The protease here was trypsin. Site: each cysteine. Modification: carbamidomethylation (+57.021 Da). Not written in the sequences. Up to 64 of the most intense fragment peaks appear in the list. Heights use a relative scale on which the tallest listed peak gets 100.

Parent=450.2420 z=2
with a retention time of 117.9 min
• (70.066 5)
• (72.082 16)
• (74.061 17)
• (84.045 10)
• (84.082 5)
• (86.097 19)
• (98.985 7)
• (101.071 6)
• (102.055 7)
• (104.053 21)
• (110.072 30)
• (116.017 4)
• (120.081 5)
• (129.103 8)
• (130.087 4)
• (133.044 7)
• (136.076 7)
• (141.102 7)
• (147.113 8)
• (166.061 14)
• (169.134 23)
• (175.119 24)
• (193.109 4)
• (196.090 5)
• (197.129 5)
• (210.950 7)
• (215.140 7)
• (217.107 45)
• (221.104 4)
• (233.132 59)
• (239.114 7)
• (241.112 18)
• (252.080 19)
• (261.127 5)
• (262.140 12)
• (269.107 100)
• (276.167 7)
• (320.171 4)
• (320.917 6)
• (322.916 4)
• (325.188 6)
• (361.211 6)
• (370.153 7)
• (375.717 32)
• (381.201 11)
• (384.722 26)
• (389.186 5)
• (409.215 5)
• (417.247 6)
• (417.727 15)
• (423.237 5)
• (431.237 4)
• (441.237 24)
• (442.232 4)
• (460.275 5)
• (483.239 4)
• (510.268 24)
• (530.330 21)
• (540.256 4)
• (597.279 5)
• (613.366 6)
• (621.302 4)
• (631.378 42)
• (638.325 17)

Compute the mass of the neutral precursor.
Take the m/z, subtract 1.00728, multiply what remains by 2, and you get 898.469 Da.

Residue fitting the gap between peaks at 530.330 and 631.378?
For a gap of 101.048, the match is threonine (T), with residue mass 101.048.

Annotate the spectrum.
{"175.119": "y1 +R", "417.247": "y3 +IE", "530.330": "y4 +L", "631.378": "y5 +T", "384.722": "y6^2 +H", "269.107": "b2 +MH", "370.153": "b3 +T", "483.239": "b4 +L", "613.366": "y5-H2O", "375.717": "y6-H2O^2", "241.112": "a2", "441.237": "parent-H2O^2", "197.129": "int(TL-H2O)", "215.140": "int(TL)", "221.104": "int(HT-H2O)", "239.114": "int(HT)", "74.061": "T immonium", "84.045": "E-H2O immonium", "86.097": "L/I immonium", "102.055": "E immonium", "104.053": "M immonium", "110.072": "H immonium"}

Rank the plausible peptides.
MHTLIER
Est. probability: 95%
Likely interfering peptide: RYYGGCEVVDK (3+), giving y1 147.113, y2 262.140, b2 320.171, y3 361.211, y4 460.275, b4 540.256, b5 597.279